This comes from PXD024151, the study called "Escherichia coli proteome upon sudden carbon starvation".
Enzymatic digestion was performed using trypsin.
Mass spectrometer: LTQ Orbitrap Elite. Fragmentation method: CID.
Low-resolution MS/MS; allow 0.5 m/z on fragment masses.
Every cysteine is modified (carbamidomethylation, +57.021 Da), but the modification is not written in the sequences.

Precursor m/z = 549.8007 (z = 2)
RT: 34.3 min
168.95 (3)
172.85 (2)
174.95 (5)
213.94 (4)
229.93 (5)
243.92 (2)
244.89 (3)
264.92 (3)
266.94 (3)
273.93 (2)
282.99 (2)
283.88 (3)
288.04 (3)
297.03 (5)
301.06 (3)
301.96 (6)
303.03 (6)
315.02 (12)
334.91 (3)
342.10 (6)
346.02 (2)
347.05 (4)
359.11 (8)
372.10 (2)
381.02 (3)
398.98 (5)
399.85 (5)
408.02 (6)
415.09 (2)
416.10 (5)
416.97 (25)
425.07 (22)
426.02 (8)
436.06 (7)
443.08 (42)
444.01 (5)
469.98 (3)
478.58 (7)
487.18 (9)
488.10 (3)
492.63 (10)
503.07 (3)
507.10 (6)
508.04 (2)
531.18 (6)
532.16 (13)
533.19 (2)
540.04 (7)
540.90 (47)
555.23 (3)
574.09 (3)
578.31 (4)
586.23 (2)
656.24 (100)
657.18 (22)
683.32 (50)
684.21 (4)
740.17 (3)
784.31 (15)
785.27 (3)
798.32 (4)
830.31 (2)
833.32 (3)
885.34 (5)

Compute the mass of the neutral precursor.
1097.587 Da, which is the difference m/z − 1.00728 multiplied by 2.

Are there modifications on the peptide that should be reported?
Modifications to report: none.

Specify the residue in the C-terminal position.
Arginine, i.e. R.

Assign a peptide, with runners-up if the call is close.
AAATQPAEALR
Probability correct: 99%
Next best: -

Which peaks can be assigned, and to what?
y1 174.95
y2 288.04
y3 359.11
y6 656.24
y7 784.31
y8 885.34
b3 213.94
b4 315.02
b5 443.08
b8 740.17
y3-17 342.10
b4-18 297.03
b5-18 425.07
a5 415.09
parent-18^2+ 540.90
b5 M+1 444.01
y6 M+1 657.18
y7 M+1 785.27

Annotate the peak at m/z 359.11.
m/z 359.11 is due to y3, that is, the last 3 residues (ALR), charge 1+.

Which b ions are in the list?
b3, b4, b5 and b8.

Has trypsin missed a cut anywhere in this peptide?
Count: 0.

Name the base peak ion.
The ion at m/z 656.24 is y6, corresponding to the last 6 residues (PAEALR), charge 1+.